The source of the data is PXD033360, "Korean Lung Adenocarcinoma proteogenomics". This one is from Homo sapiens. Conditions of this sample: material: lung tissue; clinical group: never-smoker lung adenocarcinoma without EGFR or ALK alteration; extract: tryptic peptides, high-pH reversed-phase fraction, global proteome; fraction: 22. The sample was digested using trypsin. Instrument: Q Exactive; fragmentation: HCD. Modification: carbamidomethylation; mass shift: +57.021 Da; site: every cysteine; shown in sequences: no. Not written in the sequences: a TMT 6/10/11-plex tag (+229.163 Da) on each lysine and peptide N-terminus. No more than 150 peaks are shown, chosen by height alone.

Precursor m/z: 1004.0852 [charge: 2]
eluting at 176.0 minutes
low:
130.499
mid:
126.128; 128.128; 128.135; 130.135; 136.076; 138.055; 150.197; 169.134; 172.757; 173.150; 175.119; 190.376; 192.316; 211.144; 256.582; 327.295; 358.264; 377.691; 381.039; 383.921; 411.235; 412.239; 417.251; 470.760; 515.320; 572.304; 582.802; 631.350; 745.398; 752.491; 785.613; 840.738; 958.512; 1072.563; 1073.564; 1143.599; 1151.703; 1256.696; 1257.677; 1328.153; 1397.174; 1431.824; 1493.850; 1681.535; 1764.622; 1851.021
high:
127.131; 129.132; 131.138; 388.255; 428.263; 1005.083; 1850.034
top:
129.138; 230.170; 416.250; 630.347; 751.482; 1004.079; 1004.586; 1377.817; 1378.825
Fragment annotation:
| m/z | ion |
|---|---|
| 175.119 | y1 |
| 428.263 | y4 |
| 751.482 | y7 |
| 1377.817 | y14 |
| 416.250 | b1 |
| 515.320 | b2 |
| 630.347 | b3 |
| 958.512 | b7 |
| 1072.563 | b8 |
| 1143.599 | b9 |
| 1256.696 | b10 |
| 411.235 | y4-NH3 |
| 388.255 | a1 |
| 1004.079 | parent²⁺ |
| 211.144 | int. LP |
| 230.170 | whole tag |
| 126.128 | reporter |
| 127.131 | reporter |
| 128.128 | reporter |
| 128.135 | reporter |
| 129.132 | reporter |
| 129.138 | reporter |
| 130.135 | reporter |
| 131.138 | reporter |
| 417.251 | b1 isotope |
| 631.350 | b3 isotope |
| 752.491 | y7 isotope |
| 1004.586 | parent²⁺ isotope |
| 1005.083 | parent²⁺ 2nd isotope |
| 1073.564 | b8 isotope |
| 1378.825 | y14 isotope |
Likeliest peptide: WVDGGLTNALPILPVGR
Estimated confidence: firm, 99%
Modified residues: only the fixed ones; Formula: C90[13C]4H152N23[15N]O24; Error: +2.1 ppm; Cleavages seen: 9 of 16; Protein: Patatin-like phospholipase domain-containing protein 4 (PNPLA4, P41247); Protein's organism: Homo sapiens; Neutral mass: 2006.156 Da